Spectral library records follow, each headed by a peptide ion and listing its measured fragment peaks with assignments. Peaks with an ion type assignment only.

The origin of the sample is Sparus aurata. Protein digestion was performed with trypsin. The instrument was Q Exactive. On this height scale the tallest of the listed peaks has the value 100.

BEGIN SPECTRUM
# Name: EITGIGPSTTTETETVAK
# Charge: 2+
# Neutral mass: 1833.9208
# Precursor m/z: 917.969
#peak_mz;RelativeIntensity;Ion
129.101;9;y(1)-H2O
130.085;7;y(1)-NH3
147.112;16;y(1)
159.075;8;int. TG
185.091;5;int. PS
215.138;29;a(2)
218.148;16;y(2)
243.132;12;b(2)
272.158;8;int. ITG
326.168;14;b(3)-H2O
329.180;5;int. TGIG
344.179;5;b(3)
383.190;33;b(4)-H2O
401.200;33;b(4)
418.262;5;y(4)
486.290;12;a(5)
496.274;7;b(5)-H2O
514.284;7;b(5)
632.812;13;y(12)++
648.352;8;y(6)
661.325;9;y(13)++
777.393;6;y(7)
796.900;5;y(16)++
878.446;8;y(8)
979.489;13;y(9)
1080.526;6;y(10)
1167.563;9;y(11)
1264.619;41;y(12)
1303.637;6;y(13)-H2O
1321.639;100;y(13)
1434.722;6;y(14)
1491.744;9;y(15)
END SPECTRUM
Confidence: near certain